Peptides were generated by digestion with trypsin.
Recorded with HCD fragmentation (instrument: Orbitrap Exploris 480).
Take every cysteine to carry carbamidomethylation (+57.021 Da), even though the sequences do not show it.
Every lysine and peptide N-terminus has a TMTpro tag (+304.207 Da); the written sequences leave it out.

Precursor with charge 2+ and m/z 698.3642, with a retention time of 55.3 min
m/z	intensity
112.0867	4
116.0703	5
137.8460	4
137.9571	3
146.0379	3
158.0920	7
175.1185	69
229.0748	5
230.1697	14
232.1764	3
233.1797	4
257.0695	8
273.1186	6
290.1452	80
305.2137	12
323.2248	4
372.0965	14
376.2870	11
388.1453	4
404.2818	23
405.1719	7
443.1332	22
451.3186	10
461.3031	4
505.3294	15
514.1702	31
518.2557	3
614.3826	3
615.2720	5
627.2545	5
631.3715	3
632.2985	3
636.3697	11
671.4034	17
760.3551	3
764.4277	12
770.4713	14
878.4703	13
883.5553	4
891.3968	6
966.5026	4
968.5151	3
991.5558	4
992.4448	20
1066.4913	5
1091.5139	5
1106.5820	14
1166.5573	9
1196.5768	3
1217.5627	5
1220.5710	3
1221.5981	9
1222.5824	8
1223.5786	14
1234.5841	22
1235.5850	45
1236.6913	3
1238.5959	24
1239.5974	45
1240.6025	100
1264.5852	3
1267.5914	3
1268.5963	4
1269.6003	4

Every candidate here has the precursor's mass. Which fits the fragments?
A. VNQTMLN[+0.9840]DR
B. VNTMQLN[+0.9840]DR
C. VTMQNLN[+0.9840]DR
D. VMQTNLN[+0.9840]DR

C: VTMQNLN[+0.9840]DR.

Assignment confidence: 0.99
Assignments:
112.0867 → imm(R-NH3)
158.0920 → y1-NH3
175.1185 → y1
273.1186 → y2-NH3
290.1452 → y2
305.2137 → intact tag
376.2870 → a1
388.1453 → y3-NH3
404.2818 → b1
405.1719 → y3
505.3294 → b2
518.2557 → y4
615.2720 → y5-NH3
632.2985 → y5
636.3697 → b3
760.3551 → y6
764.4277 → b4
878.4703 → b5
891.3968 → y7
991.5558 → b6
992.4448 → y8
1106.5820 → b7
1221.5981 → b8